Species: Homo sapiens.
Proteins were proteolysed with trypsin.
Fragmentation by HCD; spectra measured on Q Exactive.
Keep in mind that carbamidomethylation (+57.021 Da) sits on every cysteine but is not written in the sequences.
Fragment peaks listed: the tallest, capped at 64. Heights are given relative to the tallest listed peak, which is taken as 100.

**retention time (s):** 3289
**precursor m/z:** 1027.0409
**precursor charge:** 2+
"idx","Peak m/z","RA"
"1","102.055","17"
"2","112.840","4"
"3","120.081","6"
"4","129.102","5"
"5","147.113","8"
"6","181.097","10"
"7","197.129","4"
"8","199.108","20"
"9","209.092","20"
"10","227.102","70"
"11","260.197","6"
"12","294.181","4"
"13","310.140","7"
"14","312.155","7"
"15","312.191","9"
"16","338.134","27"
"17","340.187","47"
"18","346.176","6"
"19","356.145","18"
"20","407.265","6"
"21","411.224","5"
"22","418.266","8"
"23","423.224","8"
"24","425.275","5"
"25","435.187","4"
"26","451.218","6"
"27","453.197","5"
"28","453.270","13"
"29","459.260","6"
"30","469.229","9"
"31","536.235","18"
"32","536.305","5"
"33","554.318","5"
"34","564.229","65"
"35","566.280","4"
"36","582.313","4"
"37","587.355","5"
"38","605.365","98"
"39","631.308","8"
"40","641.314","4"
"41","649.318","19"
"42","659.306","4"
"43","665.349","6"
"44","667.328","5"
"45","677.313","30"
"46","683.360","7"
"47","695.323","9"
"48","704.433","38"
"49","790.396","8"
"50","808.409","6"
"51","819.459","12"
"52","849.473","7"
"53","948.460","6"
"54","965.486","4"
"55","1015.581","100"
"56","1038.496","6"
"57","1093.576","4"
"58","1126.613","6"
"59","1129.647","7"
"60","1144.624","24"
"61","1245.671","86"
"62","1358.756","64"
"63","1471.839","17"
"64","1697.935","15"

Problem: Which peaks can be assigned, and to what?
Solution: [(147.113, "y1"), (260.197, "y2"), (407.265, "y3"), (605.365, "y5"), (704.433, "y6"), (819.459, "y7"), (1015.581, "y9"), (1144.624, "y10"), (1245.671, "y11"), (1358.756, "y12"), (1471.839, "y13"), (1697.935, "y15"), (849.473, "y15++"), (227.102, "b2"), (356.145, "b3"), (453.197, "b4"), (695.323, "b6"), (808.409, "b7"), (1038.496, "b9"), (129.102, "y1-H2O"), (587.355, "y5-H2O"), (1126.613, "y10-H2O"), (209.092, "b2-H2O"), (338.134, "b3-H2O"), (435.187, "b4-H2O"), (564.229, "b5-H2O"), (677.313, "b6-H2O"), (790.396, "b7-H2O"), (102.055, "a1"), (199.108, "a2"), (667.328, "a6"), (197.129, "internal PV"), (312.155, "internal PVD"), (340.187, "internal PEI"), (346.176, "internal PTF"), (411.224, "internal PVDV"), (453.270, "internal PEII"), (459.260, "internal PTFL"), (469.229, "internal EPEI"), (554.318, "internal PEIIT"), (566.280, "internal PEPEI"), (683.360, "internal PEIITE"), (120.081, "imm. F")]

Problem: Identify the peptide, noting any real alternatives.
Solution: EPEPEIITEPVDVPTFLK - confident, 99%

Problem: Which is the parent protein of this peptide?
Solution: Ankyrin repeat domain-containing protein 1 (ANKRD1, Q15327), residues 109 to 126.

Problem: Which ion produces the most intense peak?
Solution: m/z: 1015.581 | Ion: y9 | Description: the last 9 residues (PVDVPTFLK), charge 1+